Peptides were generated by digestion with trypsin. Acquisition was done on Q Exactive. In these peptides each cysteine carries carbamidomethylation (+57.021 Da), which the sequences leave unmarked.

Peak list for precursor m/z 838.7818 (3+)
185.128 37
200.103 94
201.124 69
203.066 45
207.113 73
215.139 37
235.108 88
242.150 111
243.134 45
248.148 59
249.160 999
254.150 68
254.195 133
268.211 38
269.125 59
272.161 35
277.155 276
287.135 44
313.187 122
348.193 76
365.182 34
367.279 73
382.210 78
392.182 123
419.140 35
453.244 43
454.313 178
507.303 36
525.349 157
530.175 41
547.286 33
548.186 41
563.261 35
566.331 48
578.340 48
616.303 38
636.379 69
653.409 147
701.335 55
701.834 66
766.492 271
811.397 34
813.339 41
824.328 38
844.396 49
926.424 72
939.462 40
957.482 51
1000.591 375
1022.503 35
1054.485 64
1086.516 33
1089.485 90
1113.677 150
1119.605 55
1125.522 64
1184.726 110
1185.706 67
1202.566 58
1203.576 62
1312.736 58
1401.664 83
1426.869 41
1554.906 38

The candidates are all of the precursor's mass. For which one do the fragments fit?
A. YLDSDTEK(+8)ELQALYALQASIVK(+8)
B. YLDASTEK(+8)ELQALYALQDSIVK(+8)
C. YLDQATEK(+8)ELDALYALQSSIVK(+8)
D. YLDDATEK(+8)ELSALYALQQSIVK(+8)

Answer: A

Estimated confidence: near certain
Assigned peaks:
185.128	internal-AL
200.103	internal-QA
201.124	internal-SI
203.066	internal-DS
207.113	internal-YA-CO
215.139	internal-EL-CO
235.108	internal-YA
242.150	internal-LQ
243.134	internal-EL
249.160	a2
254.150	internal-ASI-H2O
254.195	y2
269.125	internal-QAS-H2O
272.161	internal-ASI
277.155	b2
287.135	internal-QAS
313.187	internal-LQA
348.193	internal-ALY
367.279	y3
392.182	b3
419.140	internal-DSDT
454.313	y4
507.303	internal-K(+8)ELQ
525.349	y5
636.379	y6-NH3
653.409	y6
701.335	b12++
701.834	b12++ M+1
766.492	y7
824.328	b7
1000.591	y9
1022.503	b18-NH3++
1089.485	b9
1113.677	y10
1119.605	y20++
1202.566	b10
1203.576	b10 M+1
1401.664	b12
1554.906	y14